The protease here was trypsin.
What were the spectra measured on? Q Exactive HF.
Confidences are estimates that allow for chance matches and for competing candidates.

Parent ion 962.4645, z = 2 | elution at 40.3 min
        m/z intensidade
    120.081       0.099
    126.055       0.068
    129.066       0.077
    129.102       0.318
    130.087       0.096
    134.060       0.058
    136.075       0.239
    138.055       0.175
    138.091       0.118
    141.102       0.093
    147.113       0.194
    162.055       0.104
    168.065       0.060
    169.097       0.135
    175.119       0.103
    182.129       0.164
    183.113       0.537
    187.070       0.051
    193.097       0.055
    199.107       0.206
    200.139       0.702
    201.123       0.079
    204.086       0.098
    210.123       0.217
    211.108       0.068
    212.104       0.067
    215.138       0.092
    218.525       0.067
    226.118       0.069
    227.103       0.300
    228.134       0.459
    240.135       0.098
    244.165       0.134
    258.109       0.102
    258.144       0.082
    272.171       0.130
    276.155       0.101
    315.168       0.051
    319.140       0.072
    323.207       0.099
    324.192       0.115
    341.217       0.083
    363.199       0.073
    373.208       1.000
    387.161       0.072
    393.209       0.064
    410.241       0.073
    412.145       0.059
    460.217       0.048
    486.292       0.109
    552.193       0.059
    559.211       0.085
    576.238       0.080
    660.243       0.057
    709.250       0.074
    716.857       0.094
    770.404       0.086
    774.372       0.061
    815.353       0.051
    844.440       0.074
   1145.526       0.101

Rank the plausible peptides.
QVISTSYGEDEQTIPEK
Conf.: firm, 99%

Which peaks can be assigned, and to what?
129.102 y1-18, 130.087 y1-17, 136.075 imm(Y), 147.113 y1, 183.113 internal-IS-18, 187.070 internal-GE, 199.107 internal-PE-28, 200.139 a2, 201.123 internal-IS, 210.123 b2-18, 211.108 b2-17, 215.138 internal-TI, 227.103 internal-PE, 228.134 b2, 258.109 internal-EQ, 258.144 y2-18, 276.155 y2, 323.207 b3-18, 324.192 b3-17, 341.217 b3, 373.208 y3, 410.241 b4-18, 486.292 y4, 844.440 y7, 1145.526 y10

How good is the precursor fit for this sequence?
Theoretical m/z 962.4627; mass error +1.8 ppm.